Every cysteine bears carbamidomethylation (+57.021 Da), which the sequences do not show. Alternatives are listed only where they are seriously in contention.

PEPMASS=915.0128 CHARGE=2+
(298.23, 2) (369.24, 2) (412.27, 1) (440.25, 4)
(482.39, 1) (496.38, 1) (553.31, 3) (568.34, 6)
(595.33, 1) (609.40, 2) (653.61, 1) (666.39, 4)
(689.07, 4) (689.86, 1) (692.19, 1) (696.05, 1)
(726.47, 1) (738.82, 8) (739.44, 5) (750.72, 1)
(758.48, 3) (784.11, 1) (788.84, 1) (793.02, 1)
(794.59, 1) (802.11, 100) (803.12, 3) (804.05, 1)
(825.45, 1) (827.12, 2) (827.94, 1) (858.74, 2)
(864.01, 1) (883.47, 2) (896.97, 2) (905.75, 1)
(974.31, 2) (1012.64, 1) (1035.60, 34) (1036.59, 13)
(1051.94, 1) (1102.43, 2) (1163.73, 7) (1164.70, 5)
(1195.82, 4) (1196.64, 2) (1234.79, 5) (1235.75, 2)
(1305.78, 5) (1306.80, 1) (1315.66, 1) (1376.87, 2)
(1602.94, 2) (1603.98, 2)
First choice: LIPEAAAKPISELAYSR (99%)
PTMs: none
Elemental formula: C83H137N21O25
Theoretical neutral mass: 1828.0094 Da
Precursor error: +0.9 ppm
Share of listed intensity explained: 70%
Protein match: Pseudouridine synthase I TruA alpha/beta domain-containing protein (CHLRE_02g086050v5, A0A2K3E0W3)
Protein positions: 156-172
Protein's organism: Chlamydomonas reinhardtii
Stretches of unproven order: P3-E4, P9-I10, S11-E12, L13-R17
Peak labels: y5 at 609.40, b7 at 666.39, y13++ at 689.07, b8 at 794.59, y15++ at 802.11, y7 at 825.45, y9 at 1035.60, y9 iso1 at 1036.59, y10 at 1163.73, y10 iso1 at 1164.70, y11 at 1234.79, y11 iso1 at 1235.75, y12 at 1305.78, y12 iso1 at 1306.80, y15 at 1602.94, y15 iso1 at 1603.98

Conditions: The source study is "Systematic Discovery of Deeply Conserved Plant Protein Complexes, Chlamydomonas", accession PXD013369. Sample organism: Chlamydomonas reinhardtii. Proteins were subjected to digestion with trypsin. Expect fragment mass errors of up to 0.5 m/z.